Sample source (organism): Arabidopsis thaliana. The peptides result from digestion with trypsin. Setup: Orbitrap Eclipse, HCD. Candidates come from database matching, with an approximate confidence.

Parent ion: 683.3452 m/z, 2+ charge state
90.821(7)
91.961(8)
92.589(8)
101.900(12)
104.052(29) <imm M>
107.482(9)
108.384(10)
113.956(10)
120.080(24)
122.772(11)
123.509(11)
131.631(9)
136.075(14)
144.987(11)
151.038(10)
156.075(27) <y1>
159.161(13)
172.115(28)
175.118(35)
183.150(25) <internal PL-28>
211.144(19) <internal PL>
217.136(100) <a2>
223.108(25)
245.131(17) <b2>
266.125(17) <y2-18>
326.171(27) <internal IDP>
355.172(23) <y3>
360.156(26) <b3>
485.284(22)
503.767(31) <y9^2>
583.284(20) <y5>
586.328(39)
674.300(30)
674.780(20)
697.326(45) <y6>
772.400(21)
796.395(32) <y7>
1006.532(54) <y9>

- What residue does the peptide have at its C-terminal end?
  H (histidine).

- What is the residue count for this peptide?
  12 amino acid residues.

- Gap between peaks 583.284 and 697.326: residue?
  The distance between the peaks is 114.042, which fits the residue mass of asparagine (N), 114.043.

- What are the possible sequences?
  1. MIDPLVNDLAQH (very strong, 99%)

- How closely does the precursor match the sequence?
  The error is 0.0 ppm, given a calculated m/z of 683.3452.

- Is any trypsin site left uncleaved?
  Zero missed sites.